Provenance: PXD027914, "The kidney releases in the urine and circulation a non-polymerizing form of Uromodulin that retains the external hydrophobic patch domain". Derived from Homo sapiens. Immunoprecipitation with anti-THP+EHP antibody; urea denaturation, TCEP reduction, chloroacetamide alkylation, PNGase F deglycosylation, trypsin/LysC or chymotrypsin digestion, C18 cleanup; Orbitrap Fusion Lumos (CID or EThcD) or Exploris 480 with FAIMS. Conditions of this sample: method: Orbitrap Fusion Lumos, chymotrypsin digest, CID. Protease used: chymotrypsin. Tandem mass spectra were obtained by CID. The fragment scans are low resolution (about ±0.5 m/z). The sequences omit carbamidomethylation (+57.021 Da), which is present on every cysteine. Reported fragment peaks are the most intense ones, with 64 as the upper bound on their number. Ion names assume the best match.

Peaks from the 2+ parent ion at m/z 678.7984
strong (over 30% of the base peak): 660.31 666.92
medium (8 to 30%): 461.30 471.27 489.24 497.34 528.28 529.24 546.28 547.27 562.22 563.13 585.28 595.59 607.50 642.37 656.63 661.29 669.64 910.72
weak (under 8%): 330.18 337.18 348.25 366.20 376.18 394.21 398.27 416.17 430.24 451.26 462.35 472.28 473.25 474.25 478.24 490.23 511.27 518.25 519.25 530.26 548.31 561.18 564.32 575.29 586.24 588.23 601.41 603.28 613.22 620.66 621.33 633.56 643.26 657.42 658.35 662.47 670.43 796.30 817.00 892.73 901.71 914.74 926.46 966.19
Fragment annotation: -
Suggested sequence: no peptide assigned
Precursor neutral mass: 1355.582 Da